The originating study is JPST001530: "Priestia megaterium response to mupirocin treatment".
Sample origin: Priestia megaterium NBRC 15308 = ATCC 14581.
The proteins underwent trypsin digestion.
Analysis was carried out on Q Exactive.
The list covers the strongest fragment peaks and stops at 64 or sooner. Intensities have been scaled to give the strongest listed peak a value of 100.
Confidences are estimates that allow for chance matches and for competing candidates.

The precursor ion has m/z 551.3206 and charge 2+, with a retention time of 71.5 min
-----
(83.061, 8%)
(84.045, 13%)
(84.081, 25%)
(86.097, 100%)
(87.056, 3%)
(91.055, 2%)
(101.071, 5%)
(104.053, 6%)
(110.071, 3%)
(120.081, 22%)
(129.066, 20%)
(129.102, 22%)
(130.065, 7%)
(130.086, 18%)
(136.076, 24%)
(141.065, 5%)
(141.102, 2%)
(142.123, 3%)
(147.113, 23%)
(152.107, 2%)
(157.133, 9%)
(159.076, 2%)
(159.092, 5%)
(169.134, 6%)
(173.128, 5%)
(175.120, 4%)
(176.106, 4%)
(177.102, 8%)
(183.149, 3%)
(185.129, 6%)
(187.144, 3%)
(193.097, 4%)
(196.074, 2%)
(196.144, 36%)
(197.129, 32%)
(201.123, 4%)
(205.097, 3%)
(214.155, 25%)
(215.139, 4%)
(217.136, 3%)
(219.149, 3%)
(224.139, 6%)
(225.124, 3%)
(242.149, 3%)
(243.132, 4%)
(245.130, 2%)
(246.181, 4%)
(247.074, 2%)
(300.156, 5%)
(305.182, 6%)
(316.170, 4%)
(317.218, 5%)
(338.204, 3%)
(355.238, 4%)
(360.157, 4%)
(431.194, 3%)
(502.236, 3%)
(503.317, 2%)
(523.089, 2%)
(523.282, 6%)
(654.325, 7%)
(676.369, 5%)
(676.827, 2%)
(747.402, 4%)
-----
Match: QILADMIAVK, 99%
Modified residues: none
Elemental formula: C49H88N12O14S
Precursor mass error: +0.3 ppm
Matched intensity: 52%
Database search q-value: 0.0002
Protein's organism: Priestia megaterium
Observed mass: 1100.627 Da
Residues whose order the peaks leave open: Q1-I2, D5-I7
Labelled peaks:
147.113,y1 +K
246.181,y2 +V
317.218,y3 +A
676.369,y6 +DMI
747.402,y7 +A
242.149,b2 +QI
129.102,y1-H2O
130.086,y1-NH3
224.139,b2-H2O
225.124,b2-NH3
338.204,b3-NH3
523.282,b5-H2O
654.325,b6-H2O
101.071,a1
214.155,a2
300.156,LAD internal
316.170,MIA internal
360.157,DMI internal
431.194,LADM internal
84.045,imm Q-NH3
84.081,imm K-NH3
86.097,imm L/I
104.053,imm M